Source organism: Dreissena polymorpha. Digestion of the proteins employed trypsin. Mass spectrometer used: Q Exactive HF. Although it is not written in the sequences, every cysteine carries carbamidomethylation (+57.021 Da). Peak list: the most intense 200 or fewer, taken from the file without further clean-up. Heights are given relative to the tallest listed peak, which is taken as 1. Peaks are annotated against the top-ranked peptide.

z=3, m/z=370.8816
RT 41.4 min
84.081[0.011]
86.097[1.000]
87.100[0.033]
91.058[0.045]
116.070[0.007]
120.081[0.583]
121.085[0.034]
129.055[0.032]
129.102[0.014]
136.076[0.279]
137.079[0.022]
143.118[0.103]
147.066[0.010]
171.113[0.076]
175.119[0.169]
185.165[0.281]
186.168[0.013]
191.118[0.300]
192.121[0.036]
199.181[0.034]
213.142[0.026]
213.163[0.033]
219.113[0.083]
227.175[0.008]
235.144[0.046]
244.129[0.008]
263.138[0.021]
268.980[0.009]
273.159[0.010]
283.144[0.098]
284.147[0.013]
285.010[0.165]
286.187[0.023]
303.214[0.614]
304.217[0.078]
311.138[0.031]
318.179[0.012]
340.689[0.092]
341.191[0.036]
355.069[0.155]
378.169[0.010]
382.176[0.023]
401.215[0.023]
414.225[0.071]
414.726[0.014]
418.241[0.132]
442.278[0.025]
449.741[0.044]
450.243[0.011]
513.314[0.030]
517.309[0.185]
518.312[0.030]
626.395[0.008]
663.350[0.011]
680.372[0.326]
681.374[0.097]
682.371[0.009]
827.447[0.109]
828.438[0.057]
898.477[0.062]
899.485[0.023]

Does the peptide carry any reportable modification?
Negative.

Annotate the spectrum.
175.119 → y1
303.214 → y2
418.241 → y3
517.309 → y4
680.372 → y5
340.689 → y5++
827.447 → y6
414.225 → y6++
898.477 → y7
449.741 → y7++
213.163 → b2
286.187 → y2-NH3
401.215 → y3-NH3
663.350 → y5-NH3
185.165 → a2
143.118 → internal-VA-CO
171.113 → internal-VA
191.118 → internal-AF-CO
219.113 → internal-AF
235.144 → internal-YV-CO
244.129 → internal-DK
263.138 → internal-YV
283.144 → internal-FY-CO
311.138 → internal-FY
318.179 → internal-VAF
378.169 → internal-YVD
382.176 → internal-AFY
84.081 → Imm-K-NH3
86.097 → Imm-L/I
120.081 → Imm-F
136.076 → Imm-Y
87.100 → Imm-L/I isotope
121.085 → Imm-F isotope
137.079 → Imm-Y isotope
186.168 → a2 isotope
192.121 → internal-AF-CO isotope
284.147 → internal-FY-CO isotope
304.217 → y2 isotope
341.191 → y5++ isotope
414.726 → y6++ isotope
450.243 → y7++ isotope
518.312 → y4 isotope
681.374 → y5 isotope
899.485 → y7 isotope

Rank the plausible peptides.
IVAFYVDKR, firm

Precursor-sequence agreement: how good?
Against the calculated m/z of 370.8817, the error is -0.3 ppm.